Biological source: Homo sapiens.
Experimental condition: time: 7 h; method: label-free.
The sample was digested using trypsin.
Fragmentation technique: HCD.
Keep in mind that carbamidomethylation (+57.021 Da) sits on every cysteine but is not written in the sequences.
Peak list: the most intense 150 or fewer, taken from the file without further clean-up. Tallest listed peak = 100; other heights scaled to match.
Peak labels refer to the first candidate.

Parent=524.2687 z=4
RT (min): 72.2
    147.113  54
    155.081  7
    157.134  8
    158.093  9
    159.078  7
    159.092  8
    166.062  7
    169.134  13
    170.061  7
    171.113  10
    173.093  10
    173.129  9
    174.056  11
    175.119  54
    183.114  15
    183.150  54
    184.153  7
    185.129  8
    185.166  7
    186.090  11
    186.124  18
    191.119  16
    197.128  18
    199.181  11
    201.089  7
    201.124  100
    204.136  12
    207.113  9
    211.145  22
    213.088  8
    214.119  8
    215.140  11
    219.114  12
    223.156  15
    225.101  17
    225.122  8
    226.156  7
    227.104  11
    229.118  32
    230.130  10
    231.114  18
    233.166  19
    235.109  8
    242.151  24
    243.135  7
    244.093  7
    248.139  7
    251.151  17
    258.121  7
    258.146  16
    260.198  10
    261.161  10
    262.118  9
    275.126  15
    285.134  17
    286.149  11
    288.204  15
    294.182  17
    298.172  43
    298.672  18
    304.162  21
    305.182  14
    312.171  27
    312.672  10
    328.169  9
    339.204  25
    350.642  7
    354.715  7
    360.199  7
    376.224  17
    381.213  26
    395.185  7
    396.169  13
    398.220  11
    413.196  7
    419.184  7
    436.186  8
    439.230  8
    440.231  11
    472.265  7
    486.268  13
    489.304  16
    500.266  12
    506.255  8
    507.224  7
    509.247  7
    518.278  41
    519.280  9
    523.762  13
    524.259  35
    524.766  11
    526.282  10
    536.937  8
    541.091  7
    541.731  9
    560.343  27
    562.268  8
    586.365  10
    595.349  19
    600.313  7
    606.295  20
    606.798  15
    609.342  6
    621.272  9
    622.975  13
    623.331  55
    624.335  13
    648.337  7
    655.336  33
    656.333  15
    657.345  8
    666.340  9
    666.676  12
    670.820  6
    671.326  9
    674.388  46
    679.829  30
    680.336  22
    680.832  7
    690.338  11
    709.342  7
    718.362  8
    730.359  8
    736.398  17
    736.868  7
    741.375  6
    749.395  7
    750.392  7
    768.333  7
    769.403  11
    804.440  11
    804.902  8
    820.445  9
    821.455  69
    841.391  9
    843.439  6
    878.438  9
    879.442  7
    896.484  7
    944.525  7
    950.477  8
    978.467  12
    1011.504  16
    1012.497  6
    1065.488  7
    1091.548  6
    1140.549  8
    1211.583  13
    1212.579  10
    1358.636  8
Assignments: 147.113 [y1 +K], 294.182 [y2 +F], 381.213 [y3 +S], 518.278 [y4 +H], 655.336 [y5 +H], 328.169 [y5^2], 219.114 [y5^3], 896.484 [y7 +QL], 1011.504 [y8 +D], 506.255 [y8^2], 1140.549 [y9 +E], 1211.583 [y10 +A], 606.295 [y10^2], 679.829 [y11^2 +F], 804.902 [y13^2 +HI], 536.937 [y13^3], 878.438 [y14^2 +F], 666.340 [y16^3 +LQ], 211.145 [b2 +PL], 339.204 [b3 +Q], 486.268 [b4 +F], 623.331 [b5 +H], 312.171 [b5^2], 500.266 [y4-H2O], 440.231 [y7-NH3^2], 562.268 [y9-NH3^2], 670.820 [y11-H2O^2], 360.199 [b6-NH3^2], 183.150 [a2], 398.220 [internal-FHI], 413.196 [internal-QFH], 526.282 [internal-LQFH], 184.153 [a2+i], 312.672 [b5^2+i], 519.280 [y4+i], 606.798 [y10^2+i], 624.335 [b5+i], 666.676 [y16^3+i], 671.326 [y11-H2O^2+i], 680.336 [y11^2+i], 680.832 [y11^2+2i], 1212.579 [y10+i]
Plausible peptides: {"PLQFHIFAEDQLHHSFK": "99%"}
Mods: none
Calculated monoisotopic mass: 2093.0483 Da
Explained intensity: 33%
Bonds covered: 15 of 16
Taxon: Homo sapiens
Observed mass: 2093.046 Da
Residues whose order the peaks leave open: Q11-L12